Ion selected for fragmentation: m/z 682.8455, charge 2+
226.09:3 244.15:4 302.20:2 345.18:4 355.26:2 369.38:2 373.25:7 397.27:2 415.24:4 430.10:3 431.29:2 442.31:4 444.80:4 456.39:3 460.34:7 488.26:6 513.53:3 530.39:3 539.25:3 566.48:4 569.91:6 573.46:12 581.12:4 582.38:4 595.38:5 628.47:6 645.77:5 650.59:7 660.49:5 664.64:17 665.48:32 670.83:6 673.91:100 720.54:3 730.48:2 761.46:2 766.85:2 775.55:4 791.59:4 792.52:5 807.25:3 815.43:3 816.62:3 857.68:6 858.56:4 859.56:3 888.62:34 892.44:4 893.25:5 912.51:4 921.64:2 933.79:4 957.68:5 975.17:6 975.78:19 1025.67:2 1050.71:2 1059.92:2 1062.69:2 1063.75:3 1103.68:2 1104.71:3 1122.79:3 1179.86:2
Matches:
1. [Carbamidomethyl]-QGFSPAFTVEPK (confidence 0.85)
Modified residues: carbamidomethylation on the N-terminus; Formula: C63H93N15O19; Protein match: Uncharacterized protein SAV1352 (SAV1352, Q99UC6); Location: 40-51; Organism: Staphylococcus aureus; Neutral mass: 1363.676 Da; Order not fixed by the main ion series: T8-E10, P11-K12
Fragment assignments: 244.15 y2 | 355.26 y3-H2O | 460.34 b4-NH3 | 573.46 y5 | 628.47 b6-NH3 | 673.91 prec-H2O^2 | 720.54 y6 | 775.55 b7-NH3 | 791.59 y7 | 792.52 b7 | 888.62 y8 | 957.68 y9-H2O | 975.78 y9 | 1103.68 b10-H2O | 1122.79 y10 | 1179.86 y11

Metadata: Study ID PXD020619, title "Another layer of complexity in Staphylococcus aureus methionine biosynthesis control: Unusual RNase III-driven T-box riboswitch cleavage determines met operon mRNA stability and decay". The sample under study is from Staphylococcus aureus subsp. aureus str. Newman. Sample conditions: strain: Newman; material: cells; medium: chemically defined medium without methionine; treatment: methionine addition after methionine deprivation; dose: 10 mM methionine. The digestion used trypsin. Fragment m/z values are accurate only to about 0.5.